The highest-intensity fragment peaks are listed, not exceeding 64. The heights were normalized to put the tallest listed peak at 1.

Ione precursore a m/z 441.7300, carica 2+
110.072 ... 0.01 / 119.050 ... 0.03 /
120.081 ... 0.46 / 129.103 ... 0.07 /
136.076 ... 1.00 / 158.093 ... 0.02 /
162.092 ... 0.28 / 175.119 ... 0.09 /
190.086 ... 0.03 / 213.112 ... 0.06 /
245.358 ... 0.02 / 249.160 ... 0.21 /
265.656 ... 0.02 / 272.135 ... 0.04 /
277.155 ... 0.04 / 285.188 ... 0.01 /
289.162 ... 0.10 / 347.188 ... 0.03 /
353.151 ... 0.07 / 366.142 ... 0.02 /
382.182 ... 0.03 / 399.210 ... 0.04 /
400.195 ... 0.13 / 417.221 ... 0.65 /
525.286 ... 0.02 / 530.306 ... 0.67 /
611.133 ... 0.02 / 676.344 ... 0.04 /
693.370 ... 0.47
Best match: (+42.01)-FYLQNR 0.99
Modified residues: acetylation on the N-terminus
Formula: C41H59N11O11
Calculated monoisotopic mass: 881.4396 Da
Mass error: +6.7 ppm
Protein's organism: Homo sapiens
Measured neutral mass: 881.445 Da
Order taken from the database: none
Fragment annotation: 120.081 imm(F), 136.076 imm(Y), 158.093 y1-NH3, 162.092 a1, 175.119 y1, 190.086 b1, 249.160 YL-CO internal, 265.656 y4²⁺, 272.135 y2-NH3, 277.155 YL internal, 289.162 y2, 347.188 y5²⁺, 353.151 b2, 399.210 y3-H2O, 400.195 y3-NH3, 417.221 y3, 530.306 y4, 676.344 y5-NH3, 693.370 y5

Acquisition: Derived from Homo sapiens. Protein cleavage by trypsin. Method used for fragmentation: HCD.